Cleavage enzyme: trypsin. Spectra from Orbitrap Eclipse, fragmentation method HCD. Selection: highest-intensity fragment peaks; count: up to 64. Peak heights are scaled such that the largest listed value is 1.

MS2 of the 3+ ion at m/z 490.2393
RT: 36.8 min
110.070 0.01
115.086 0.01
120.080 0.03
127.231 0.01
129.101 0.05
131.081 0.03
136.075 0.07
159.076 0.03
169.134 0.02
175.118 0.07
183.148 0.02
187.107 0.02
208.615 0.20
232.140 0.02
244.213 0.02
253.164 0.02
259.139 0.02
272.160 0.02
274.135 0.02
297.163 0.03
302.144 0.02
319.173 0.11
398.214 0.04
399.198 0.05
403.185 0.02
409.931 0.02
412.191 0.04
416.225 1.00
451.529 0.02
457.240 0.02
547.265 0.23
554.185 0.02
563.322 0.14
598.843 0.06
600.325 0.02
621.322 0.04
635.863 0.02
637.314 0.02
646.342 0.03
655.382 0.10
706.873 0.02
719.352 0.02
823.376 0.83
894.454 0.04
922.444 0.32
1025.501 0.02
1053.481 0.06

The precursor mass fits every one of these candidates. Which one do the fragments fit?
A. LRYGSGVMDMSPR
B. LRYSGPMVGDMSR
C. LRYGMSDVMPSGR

Result: C, LRYGMSDVMPSGR. Matched fragment ions of the b and y series: 1 for A, 1 for B and 13 for C.

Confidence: 99%
Matched peaks:
416.225 → y4
823.376 → b7
922.444 → b8
547.265 → y5
208.615 → y4(2+)
319.173 → y3
175.118 → y1
136.075 → imm(Y)
1053.481 → b9
399.198 → y4-NH3
894.454 → a8
621.322 → b5
398.214 → y4-H2O
412.191 → b7(2+)
646.342 → y6
274.135 → y5(2+)
253.164 → b2-NH3
232.140 → y2
302.144 → y3-NH3
403.185 → b7-H2O(2+)